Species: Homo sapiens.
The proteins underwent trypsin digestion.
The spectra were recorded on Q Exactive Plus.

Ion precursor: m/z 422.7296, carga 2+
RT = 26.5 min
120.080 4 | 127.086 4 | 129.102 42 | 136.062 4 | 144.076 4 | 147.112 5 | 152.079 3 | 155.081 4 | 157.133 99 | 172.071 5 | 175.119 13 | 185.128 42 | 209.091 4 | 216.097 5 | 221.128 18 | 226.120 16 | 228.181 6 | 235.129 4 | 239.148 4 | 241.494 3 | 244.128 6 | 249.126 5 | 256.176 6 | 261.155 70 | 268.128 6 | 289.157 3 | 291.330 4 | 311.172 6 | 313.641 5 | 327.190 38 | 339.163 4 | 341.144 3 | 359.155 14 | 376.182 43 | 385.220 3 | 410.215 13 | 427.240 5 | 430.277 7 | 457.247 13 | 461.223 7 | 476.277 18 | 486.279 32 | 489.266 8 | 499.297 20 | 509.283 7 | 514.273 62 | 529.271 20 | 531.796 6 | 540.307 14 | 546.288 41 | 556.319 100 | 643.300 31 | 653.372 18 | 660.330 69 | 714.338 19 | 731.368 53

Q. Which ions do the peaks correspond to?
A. 147.112 = y1, 261.155 = y2, 376.182 = y3, 489.266 = y4, 546.288 = y5, 660.330 = y6, 731.368 = y7, 185.128 = b2, 129.102 = y1-H2O, 244.128 = y2-NH3, 359.155 = y3-NH3, 643.300 = y6-NH3, 714.338 = y7-NH3, 339.163 = b4-NH3, 157.133 = a2, 144.076 = internal NG-CO, 172.071 = internal NG

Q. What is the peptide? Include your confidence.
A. LANGLDNK (prob. 0.99)